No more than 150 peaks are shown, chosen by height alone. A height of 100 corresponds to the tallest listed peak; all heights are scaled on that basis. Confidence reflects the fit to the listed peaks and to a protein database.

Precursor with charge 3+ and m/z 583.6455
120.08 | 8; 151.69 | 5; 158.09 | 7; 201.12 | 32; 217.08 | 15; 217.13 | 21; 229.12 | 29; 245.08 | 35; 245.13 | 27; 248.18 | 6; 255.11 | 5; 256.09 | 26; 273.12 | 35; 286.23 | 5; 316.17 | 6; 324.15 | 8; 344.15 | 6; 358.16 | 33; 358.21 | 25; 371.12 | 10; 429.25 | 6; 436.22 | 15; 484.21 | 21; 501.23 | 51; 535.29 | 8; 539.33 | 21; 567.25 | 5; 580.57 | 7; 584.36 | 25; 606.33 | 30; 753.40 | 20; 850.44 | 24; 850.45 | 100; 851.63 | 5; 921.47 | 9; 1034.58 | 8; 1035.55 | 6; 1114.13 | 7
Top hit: DEIIPFLAPFAVSSSR
ID confidence: confident
Mods: none
Elemental formula: C81H125N19O24
Calculated monoisotopic mass: 1747.9145 Da
Error: +0.1 ppm
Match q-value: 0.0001
Measured neutral mass: 1747.915 Da
Residues the ladder does not order: D1-E2, I4-F6, S13-R16
Fragment annotation: immonium F 120.08, y1-NH3 158.09, a2 217.08, b2 245.08, y2-NH3 245.13, internal-APF 316.17, b3 358.16, internal-IPF 358.21, internal-PFLA 429.25, y4 436.22, y5 535.29, y6 606.33, y7 753.40, y8 850.44, y9 921.47, y10 1034.58

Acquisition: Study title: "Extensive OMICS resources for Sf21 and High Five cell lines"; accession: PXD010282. The study covers Spodoptera frugiperda and Trichoplusia ni. Sample details: strain: High Five; material: cells; extract: tryptic peptides, high pH reversed-phase prefractionated; method: MaxQuant Andromeda peak list, HCD FTMS. Digest: trypsin. Charge deconvolution was applied to those fragments whose charge was readable.